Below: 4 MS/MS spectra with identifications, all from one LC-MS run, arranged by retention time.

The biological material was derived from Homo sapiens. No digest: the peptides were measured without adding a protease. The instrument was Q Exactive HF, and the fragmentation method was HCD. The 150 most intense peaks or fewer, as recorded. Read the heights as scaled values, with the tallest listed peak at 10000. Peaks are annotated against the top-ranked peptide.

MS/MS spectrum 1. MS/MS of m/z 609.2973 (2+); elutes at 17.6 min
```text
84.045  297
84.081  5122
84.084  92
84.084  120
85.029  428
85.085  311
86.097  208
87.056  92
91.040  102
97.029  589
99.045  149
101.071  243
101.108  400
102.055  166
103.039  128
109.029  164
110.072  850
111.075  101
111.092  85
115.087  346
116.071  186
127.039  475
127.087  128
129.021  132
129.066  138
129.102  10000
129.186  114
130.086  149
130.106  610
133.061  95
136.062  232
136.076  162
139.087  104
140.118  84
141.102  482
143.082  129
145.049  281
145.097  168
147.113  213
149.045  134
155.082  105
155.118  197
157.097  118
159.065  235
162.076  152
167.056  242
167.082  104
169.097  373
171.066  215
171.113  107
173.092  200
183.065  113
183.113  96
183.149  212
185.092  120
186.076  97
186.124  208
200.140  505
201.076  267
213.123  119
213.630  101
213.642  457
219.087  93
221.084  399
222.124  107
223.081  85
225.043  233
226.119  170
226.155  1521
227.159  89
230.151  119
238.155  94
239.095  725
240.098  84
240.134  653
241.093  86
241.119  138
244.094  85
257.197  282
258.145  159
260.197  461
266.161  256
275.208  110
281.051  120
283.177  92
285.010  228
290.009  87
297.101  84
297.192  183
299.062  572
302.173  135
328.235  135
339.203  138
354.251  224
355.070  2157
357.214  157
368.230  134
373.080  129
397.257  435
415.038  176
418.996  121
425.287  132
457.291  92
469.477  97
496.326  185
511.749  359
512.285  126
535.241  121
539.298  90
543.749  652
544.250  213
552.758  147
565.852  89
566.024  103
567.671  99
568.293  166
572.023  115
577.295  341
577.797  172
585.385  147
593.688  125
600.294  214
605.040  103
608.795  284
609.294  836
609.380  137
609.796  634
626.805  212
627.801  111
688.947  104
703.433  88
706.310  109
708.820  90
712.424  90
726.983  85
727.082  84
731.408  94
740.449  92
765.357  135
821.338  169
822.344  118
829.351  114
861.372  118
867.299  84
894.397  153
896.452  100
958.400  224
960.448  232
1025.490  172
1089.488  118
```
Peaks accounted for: y2 at 260.197 | y3 at 397.257 | y4 at 512.285 | y7 at 861.372 | y8 at 960.448 | y9 at 1089.488 | b2 at 258.145 | b3 at 357.214 | b6 at 706.310 | b7 at 821.338 | b8 at 958.400 | b9++ at 543.749 | y8-CH4SO at 896.452 | y9-CH4SO at 1025.490 | b2-H2O at 240.134 | b2-NH3 at 241.119 | b3-H2O at 339.203 | b8-CH4SO at 894.397 | b9-NH3++ at 535.241 | a1 at 101.108 | a2 at 230.151 | parent-CH4SO++ at 577.295 | parent-H2O++ at 600.294 | parent++ at 609.294 | imm E-H2O at 84.045 | imm K-NH3 at 84.081 | imm L/I at 86.097 | imm E at 102.055 | imm H at 110.072 | imm H 13C at 111.075 | b9++ 13C at 544.250 | parent-CH4SO++ 13C at 577.797 | parent++ 13C at 609.796 | b7 13C at 822.344
Match: KEVSM[Oxidation]DDHKL
Reliability: fairly confident
PTMs: oxidation on M5
Organism: Homo sapiens

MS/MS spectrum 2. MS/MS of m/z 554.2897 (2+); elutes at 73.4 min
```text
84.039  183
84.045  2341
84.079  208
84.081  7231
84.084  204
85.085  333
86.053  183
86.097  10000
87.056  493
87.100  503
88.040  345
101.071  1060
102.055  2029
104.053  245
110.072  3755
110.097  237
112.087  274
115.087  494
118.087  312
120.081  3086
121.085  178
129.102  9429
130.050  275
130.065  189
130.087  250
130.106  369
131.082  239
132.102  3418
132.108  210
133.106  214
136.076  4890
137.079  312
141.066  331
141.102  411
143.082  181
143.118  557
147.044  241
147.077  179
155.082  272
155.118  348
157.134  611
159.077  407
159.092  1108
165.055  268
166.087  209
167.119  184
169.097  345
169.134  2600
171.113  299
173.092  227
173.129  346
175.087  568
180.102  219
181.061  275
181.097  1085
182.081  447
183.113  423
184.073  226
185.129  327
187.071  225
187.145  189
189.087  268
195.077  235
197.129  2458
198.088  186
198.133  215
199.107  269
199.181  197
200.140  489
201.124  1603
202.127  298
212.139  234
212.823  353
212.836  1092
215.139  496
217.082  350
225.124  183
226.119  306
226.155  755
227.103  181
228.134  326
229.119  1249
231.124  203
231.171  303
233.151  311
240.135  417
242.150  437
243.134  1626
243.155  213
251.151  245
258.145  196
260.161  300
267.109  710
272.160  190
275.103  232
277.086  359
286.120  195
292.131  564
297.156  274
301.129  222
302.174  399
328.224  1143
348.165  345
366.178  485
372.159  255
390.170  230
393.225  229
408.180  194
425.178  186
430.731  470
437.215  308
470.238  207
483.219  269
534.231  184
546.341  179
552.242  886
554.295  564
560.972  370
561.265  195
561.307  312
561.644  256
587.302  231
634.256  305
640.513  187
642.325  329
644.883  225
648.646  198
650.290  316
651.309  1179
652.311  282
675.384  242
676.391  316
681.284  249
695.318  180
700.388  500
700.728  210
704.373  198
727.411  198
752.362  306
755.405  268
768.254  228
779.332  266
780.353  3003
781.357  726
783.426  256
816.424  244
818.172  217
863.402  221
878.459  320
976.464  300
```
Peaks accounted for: y1 at 132.102 | y2 at 231.171 | y3 at 328.224 | b2 at 267.109 | b3 at 366.178 | b4 at 437.215 | b5 at 552.242 | b6 at 651.309 | b7 at 780.353 | b3-H2O at 348.165 | b5-H2O at 534.231 | a7 at 752.362 | imm E-H2O at 84.045 | imm L/I at 86.097 | imm D at 88.040 | imm E at 102.055 | imm H at 110.072 | imm L/I 13C at 87.100 | y1 13C at 133.106 | b6 13C at 652.311 | b7 13C at 781.357
Match: HEVADVEPVL
Reliability: confident
PTMs: none
Organism: Homo sapiens

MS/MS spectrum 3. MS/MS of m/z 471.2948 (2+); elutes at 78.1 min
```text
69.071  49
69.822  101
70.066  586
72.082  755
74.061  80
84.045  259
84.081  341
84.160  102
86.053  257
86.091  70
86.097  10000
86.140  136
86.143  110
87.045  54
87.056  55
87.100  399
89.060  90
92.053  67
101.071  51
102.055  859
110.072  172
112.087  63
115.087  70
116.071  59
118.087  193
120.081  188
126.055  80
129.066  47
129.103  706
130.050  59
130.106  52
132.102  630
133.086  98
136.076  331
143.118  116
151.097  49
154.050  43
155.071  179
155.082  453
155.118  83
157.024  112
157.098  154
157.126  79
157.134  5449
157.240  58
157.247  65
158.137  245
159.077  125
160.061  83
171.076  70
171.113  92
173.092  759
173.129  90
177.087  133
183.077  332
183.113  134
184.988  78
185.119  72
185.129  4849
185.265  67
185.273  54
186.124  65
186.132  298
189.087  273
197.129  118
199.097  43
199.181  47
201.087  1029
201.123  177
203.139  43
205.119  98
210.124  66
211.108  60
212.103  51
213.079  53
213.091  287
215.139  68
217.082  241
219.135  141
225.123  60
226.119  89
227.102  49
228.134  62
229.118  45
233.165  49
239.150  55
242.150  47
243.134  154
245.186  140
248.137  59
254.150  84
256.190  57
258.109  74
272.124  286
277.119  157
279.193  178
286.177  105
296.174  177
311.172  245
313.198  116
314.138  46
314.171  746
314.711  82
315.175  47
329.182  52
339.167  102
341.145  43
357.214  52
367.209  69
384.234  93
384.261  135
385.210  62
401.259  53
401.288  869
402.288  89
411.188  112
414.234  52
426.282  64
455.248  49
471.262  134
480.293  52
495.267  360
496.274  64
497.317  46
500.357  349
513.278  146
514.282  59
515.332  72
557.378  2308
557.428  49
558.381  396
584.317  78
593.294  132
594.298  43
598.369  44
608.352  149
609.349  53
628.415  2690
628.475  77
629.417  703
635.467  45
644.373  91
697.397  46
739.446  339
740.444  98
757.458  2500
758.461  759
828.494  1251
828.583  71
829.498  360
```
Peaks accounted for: y1 at 132.102 | y2 at 245.186 | y3 at 401.288 | y4 at 500.357 | y5 at 557.378 | y5++ at 279.193 | y6 at 628.415 | y6++ at 314.711 | y7 at 757.458 | y8 at 828.494 | b2 at 185.129 | b3 at 314.171 | b4 at 385.210 | b7 at 697.397 | y3-NH3 at 384.261 | y7-H2O at 739.446 | a2 at 157.134 | a3 at 286.177 | a4 at 357.214 | internal-AG-CO at 101.071 | internal-AG at 129.066 | internal-GV-CO at 129.103 | internal-GV at 157.098 | internal-AE-CO at 173.092 | internal-AE-H2O at 183.077 | internal-AE at 201.087 | internal-AGV at 228.134 | internal-EAG at 258.109 | internal-AEA at 272.124 | internal-GVR at 313.198 | internal-AGVR at 384.234 | internal-GVRL at 426.282 | imm V at 72.082 | imm E-H2O at 84.045 | imm L/I at 86.097 | imm E at 102.055 | imm R-NH3 at 112.087 | internal-GV-CO 13C at 130.106 | a2 13C at 158.137 | b3 13C at 315.175 | y3 13C at 402.288 | y5 13C at 558.381 | y6 13C at 629.417 | y7-H2O 13C at 740.444 | y7 13C at 758.461 | y8 13C at 829.498
Match: LAEAGVRLL
Reliability: confident
PTMs: none
Organism: Homo sapiens

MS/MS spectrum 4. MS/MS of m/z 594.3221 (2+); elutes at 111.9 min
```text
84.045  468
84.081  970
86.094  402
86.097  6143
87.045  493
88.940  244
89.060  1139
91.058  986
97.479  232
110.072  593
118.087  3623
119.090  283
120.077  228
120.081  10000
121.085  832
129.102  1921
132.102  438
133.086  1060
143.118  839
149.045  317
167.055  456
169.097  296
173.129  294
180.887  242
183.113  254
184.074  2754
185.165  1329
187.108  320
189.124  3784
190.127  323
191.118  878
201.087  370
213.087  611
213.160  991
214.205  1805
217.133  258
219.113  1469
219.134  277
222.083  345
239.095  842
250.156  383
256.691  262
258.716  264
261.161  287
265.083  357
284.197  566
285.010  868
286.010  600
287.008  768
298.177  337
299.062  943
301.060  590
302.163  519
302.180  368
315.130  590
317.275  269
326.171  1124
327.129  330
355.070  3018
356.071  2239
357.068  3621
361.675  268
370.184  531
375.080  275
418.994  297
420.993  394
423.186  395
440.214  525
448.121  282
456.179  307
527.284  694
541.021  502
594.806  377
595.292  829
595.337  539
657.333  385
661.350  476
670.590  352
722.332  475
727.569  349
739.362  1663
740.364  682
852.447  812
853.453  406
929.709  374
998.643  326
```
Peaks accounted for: y1 at 118.087 | y2 at 189.124 | y6 at 661.350 | b2 at 213.160 | b3 at 284.197 | b5 at 527.284 | b7 at 739.362 | b8 at 852.447 | b7-NH3 at 722.332 | a2 at 185.165 | internal-FA-CO at 191.118 | internal-AE at 201.087 | internal-PD at 213.087 | internal-FA at 219.113 | internal-IF at 261.161 | internal-AEN at 315.130 | internal-PDI at 326.171 | internal-NPD at 327.129 | internal-NPDI at 440.214 | imm E-H2O at 84.045 | imm L/I at 86.097 | imm F at 120.081 | y1 13C at 119.090 | imm F 13C at 121.085 | y2 13C at 190.127 | b7 13C at 740.364 | b8 13C at 853.453
Match: VLAENPDIFAV
Reliability: confident
PTMs: none
Organism: Homo sapiens